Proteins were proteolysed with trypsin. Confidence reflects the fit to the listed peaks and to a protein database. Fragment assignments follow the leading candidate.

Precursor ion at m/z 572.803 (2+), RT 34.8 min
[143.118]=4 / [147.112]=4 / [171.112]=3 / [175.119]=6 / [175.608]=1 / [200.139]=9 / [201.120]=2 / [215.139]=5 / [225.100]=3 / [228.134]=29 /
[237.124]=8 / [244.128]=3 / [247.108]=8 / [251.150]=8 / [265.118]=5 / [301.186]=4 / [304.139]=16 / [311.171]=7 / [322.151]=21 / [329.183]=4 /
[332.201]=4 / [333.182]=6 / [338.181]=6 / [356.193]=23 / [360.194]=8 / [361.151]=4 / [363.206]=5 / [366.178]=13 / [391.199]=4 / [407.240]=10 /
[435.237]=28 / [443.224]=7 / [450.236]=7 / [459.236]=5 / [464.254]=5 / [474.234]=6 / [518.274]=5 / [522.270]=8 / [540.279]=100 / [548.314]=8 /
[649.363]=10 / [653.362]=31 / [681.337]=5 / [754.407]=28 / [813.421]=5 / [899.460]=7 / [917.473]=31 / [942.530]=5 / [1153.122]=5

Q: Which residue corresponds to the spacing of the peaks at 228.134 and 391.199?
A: Observed difference: 163.065. Matching residue: tyrosine (Y). Residue mass: 163.063.

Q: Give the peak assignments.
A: 356.193 (y3) | 443.224 (y4) | 540.279 (y5) | 653.362 (y6) | 754.407 (y7) | 917.473 (y8) | 459.236 (y8²⁺) | 228.134 (b3) | 391.199 (b4) | 201.120 (y2-H2O) | 338.181 (y3-H2O) | 522.270 (y5-H2O) | 899.460 (y8-H2O) | 450.236 (y8-H2O²⁺) | 474.234 (b5-H2O) | 200.139 (a3) | 363.206 (a4) | 143.118 (internal-GI-CO) | 171.112 (internal-GI) | 215.139 (internal-TL) | 225.100 (internal-SH) | 237.124 (internal-YT-CO) | 247.108 (internal-YT-H2O) | 251.150 (internal-HL) | 265.118 (internal-YT) | 304.139 (internal-PSH-H2O) | 322.151 (internal-PSH) | 435.237 (internal-LPSH)

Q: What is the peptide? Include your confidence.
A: GGIYTLPSHLS (prob. 99%)

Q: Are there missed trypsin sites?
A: Missed sites: 0.

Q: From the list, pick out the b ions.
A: b3 and b4.

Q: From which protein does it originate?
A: SNF1-related protein kinase catalytic subunit alpha KIN10 (KIN10, Q38997), residues 231 to 241; the same sequence is also encoded elsewhere (other genes: 5).